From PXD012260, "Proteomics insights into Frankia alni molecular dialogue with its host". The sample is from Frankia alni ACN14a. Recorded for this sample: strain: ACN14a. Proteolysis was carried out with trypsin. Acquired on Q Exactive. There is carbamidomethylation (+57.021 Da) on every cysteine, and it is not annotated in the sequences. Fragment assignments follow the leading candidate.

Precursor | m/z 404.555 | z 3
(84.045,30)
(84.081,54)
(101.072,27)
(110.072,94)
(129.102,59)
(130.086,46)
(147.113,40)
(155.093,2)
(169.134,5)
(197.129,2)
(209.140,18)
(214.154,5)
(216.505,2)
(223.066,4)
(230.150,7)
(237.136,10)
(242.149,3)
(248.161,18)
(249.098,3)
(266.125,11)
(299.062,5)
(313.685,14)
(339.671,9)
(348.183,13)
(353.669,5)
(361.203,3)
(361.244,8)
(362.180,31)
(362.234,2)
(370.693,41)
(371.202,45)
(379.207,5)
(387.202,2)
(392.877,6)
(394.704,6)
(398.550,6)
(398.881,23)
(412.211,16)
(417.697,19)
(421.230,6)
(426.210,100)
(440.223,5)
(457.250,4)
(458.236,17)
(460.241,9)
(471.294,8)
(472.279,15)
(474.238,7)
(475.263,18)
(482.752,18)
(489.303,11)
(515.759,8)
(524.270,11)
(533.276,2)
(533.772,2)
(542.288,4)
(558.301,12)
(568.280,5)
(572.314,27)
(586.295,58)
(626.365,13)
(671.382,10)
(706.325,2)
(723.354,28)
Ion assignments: 84.05 [immonium Q-NH3], 84.08 [immonium K-NH3], 101.07 [immonium Q], 110.07 [immonium H], 129.10 [y1-H2O], 130.09 [y1-NH3], 147.11 [y1], 214.15 [int. QL-CO], 230.15 [y2-H2O], 242.15 [int. QL], 248.16 [y2], 266.13 [int. QH], 313.69 [y5^2], 353.67 [b6-NH3^2], 361.24 [y3], 362.18 [b6^2], 371.20 [b3], 379.21 [int. HQL], 398.55 [precursor-H2O^3], 398.88 [precursor-NH3^3], 417.70 [b7-NH3^2], 421.23 [y7^2], 426.21 [b7^2], 440.22 [b4-H2O], 458.24 [b4], 471.29 [y4-H2O], 472.28 [y4-NH3], 474.24 [b8-NH3^2], 482.75 [b8^2], 489.30 [y4], 524.27 [b9-H2O^2], 533.28 [b9^2], 558.30 [a5], 568.28 [b5-H2O], 586.30 [b5], 626.37 [y5], 706.33 [b6-NH3], 723.35 [b6]
Proposed sequence: RVDSQHQLTK, probability 99%
Elemental formula: C50H86N18O17
Calculated mass: 1210.6418 Da
Cleavages seen: 7 of 9
Neutral mass: 1210.643 Da
Order not shown by the fragments: R1-D3